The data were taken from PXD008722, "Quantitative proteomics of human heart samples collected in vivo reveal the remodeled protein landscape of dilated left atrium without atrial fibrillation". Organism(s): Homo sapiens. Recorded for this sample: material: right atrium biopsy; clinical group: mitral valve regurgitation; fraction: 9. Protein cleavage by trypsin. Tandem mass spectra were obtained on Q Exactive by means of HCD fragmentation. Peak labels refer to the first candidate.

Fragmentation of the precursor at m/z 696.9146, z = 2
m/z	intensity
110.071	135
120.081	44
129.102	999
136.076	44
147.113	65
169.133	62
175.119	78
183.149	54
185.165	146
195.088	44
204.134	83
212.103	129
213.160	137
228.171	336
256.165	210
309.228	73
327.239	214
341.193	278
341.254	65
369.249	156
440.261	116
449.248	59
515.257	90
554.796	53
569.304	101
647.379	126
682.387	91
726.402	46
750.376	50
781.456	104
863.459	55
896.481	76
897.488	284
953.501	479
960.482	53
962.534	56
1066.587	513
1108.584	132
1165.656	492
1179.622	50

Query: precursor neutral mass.
The calculation (m/z − 1.00728) × 2 returns 1391.815 Da.

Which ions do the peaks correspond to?
147.113 is y1 +K, 204.134 is y2 +G, 341.193 is y3 +H, 440.261 is y4 +V, 569.304 is y5 +E, 682.387 is y6 +I, 781.456 is y7 +V, 896.481 is y8 +D, 953.501 is y9 +G, 1066.587 is y10 +L, 1165.656 is y11 +V, 647.379 is y12++ +K, 228.171 is b2 +VK, 327.239 is b3 +V, 129.102 is y1-H2O, 309.228 is b3-H2O, 185.165 is internal VL-CO, 195.088 is internal HG, 213.160 is internal VL, 341.254 is internal KVL, 110.071 is immonium H

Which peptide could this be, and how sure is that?
  VKVLGDVIEVHGK (99%)